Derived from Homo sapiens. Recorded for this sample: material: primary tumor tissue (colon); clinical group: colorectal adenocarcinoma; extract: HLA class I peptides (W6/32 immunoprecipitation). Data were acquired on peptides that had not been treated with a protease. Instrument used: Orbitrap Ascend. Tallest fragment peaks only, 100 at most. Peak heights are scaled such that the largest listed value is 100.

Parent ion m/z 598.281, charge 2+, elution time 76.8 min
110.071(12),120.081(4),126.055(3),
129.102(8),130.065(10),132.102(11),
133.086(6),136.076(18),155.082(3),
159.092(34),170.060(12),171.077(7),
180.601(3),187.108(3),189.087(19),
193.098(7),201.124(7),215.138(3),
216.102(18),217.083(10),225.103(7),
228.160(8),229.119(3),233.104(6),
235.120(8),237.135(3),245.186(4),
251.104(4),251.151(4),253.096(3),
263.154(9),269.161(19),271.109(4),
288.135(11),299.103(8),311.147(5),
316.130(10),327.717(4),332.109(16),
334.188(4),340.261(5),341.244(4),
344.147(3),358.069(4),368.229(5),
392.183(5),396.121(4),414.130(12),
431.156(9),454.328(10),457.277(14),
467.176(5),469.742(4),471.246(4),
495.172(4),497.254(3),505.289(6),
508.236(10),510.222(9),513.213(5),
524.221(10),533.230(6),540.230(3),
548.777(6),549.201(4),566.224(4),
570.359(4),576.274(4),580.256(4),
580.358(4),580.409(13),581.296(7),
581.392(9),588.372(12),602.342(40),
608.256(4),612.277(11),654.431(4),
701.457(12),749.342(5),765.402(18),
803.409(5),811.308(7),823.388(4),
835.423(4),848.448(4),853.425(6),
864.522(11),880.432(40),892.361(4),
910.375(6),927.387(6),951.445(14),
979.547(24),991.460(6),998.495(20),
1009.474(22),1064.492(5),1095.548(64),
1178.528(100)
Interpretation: WEDYPHVHL, probability 99%
Elemental formula: C57H74N14O15 | Intensity explained: 28% | Observed mass: 1194.547 Da | Residues whose order the peaks leave open: none
Marked peaks: y(1) +L 132.102 | y(2) +H 269.161 | y(3) +V 368.229 | y(4) +H 505.289 | y(5) +P 602.342 | y(6) +Y 765.402 | y(7) +D 880.432 | y(8) +E 1009.474 | b(2) +WE 316.130 | b(3) +D 431.156 | y(2)-18 251.151 | y(8)-18 991.460 | a(2) 288.135 | int(PHV) 334.188 | int(PHVH) 471.246 | int(YPHV) 497.254 | int(DYPH) 513.213 | immonium H 110.071 | immonium Y 136.076 | immonium W 159.092